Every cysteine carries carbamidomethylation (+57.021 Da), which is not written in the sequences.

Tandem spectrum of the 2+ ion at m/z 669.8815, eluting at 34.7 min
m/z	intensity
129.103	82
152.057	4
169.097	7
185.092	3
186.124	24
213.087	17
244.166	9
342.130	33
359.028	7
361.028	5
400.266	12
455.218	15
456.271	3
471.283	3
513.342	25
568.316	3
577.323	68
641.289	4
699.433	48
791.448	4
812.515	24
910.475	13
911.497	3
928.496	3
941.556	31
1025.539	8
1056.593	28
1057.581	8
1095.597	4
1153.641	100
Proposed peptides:
1. GKPDELWIRPK - very strong
Mods: none
Monoisotopic mass: 1337.7456 Da
Mass error: +2.1 ppm
Intensity explained: 86%
Cleavages seen: 7 of 10
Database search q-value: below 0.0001
Protein match: Oxidoreductase, Gfo/Idh/MocA family (BruAb1_0236, Q57FE1)
Location: 278-288
Species: Brucella abortus
Precursor neutral mass: 1337.748 Da
Order taken from the database: G1-K2, W7-I8, P10-K11
Peaks accounted for:
m/z 244.166: y2
m/z 400.266: y3
m/z 699.433: y5
m/z 812.515: y6
m/z 941.556: y7
m/z 471.283: y7²⁺
m/z 1056.593: y8
m/z 1153.641: y9
m/z 577.323: y9²⁺
m/z 186.124: b2
m/z 1095.597: b9
m/z 129.103: y1-H2O
m/z 568.316: y9-H2O²⁺
m/z 169.097: b2-NH3
m/z 185.092: int PD-CO
m/z 213.087: int PD
m/z 342.130: int PDE
m/z 455.218: int PDEL
m/z 456.271: int WIR

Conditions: The sample analysed here came from Brucella abortus. Recorded for this sample: strain: 104-M; material: cells. The proteins underwent trypsin digestion. Recorded on Q Exactive.